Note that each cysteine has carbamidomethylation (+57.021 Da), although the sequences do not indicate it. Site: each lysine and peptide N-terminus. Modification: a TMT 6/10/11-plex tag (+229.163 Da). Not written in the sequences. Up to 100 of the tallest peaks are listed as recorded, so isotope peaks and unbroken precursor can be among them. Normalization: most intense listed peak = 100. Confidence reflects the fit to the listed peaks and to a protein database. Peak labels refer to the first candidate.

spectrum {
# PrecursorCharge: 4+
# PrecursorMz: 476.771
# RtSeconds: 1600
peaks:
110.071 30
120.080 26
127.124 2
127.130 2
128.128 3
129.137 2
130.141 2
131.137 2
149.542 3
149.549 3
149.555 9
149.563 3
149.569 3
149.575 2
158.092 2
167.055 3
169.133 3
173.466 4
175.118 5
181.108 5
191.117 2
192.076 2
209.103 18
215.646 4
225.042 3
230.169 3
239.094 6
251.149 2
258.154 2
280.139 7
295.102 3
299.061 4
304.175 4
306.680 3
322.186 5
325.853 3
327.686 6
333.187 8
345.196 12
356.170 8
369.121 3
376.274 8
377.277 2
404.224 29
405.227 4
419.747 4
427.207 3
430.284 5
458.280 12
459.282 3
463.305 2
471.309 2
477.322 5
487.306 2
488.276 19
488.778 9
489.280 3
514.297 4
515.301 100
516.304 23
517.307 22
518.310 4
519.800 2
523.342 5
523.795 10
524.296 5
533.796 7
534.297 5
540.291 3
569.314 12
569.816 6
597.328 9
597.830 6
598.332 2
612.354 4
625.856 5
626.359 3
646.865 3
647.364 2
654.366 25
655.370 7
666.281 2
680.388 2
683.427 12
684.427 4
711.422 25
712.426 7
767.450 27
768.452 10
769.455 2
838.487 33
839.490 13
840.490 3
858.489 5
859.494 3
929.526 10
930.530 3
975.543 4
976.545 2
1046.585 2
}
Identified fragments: 175.118 y1 +R, 333.187 y3 +GT, 404.224 y4 +A, 654.366 y6 +HL, 327.686 y6²⁺, 767.450 y7 +L, 838.487 y8 +A, 419.747 y8²⁺, 975.543 y9 +H, 488.276 y9²⁺, 325.853 y9³⁺, 1046.585 y10 +A, 523.795 y10²⁺, 597.328 y11²⁺ +F, 646.865 y12²⁺ +V, 345.196 b1 +D, 458.280 b2 +I, 515.301 b3 +G, 612.354 b4 +P, 711.422 b5 +V, 858.489 b6 +F, 929.526 b7 +A, 533.796 b8²⁺ +H, 569.314 b9²⁺ +A, 625.856 b10²⁺ +L, 158.092 y1-NH3, 258.154 y2-H2O, 430.284 a2, 487.306 a3, 683.427 a5, 181.108 AH-CO internal, 209.103 AH internal, 251.149 LH internal, 280.139 AHA internal, 322.186 HAL internal, 356.170 FAH internal, 427.207 FAHA internal, 110.071 H immonium, 120.080 F immonium, 230.169 intact tag, 127.124 reporter ion, 127.130 reporter ion, 128.128 reporter ion, 129.137 reporter ion, 130.141 reporter ion, 131.137 reporter ion, 405.227 y4 isotope, 459.282 b2 isotope, 488.778 y9²⁺ isotope, 489.280 y9²⁺ 2nd isotope, 516.304 b3 isotope, 524.296 y10²⁺ isotope, 534.297 b8²⁺ isotope, 569.816 b9²⁺ isotope, 597.830 y11²⁺ isotope, 598.332 y11²⁺ 2nd isotope, 626.359 b10²⁺ isotope, 647.364 y12²⁺ isotope, 655.370 y6 isotope, 684.427 a5 isotope, 712.426 b5 isotope, 768.452 y7 isotope, 769.455 y7 2nd isotope, 839.490 y8 isotope, 840.490 y8 2nd isotope, 859.494 b6 isotope, 930.530 b7 isotope, 976.545 y9 isotope
What it could be:
1. DIGPVFAHALHLAGTR (high)
Explained intensity: 83% | From protein: Anthranilate phosphoribosyltransferase-like protein (CTHT_0034800, G0S6G1) | Protein positions: 247-262 | Protein's organism: Chaetomium thermophilum | Precursor neutral mass: 1903.055 Da

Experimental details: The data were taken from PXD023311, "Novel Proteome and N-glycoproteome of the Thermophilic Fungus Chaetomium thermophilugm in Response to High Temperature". organism=Thermochaetoides thermophila. Experimental condition: strain: CGMCC 3.17990; material: mycelium; medium: CCM medium; time: 3 days growth; temperature: 30, 50 and 55 °C mixed in one TMT set; fraction: 11. Proteins were proteolysed with trypsin. Tandem mass spectra were obtained on Q Exactive Plus by means of HCD fragmentation.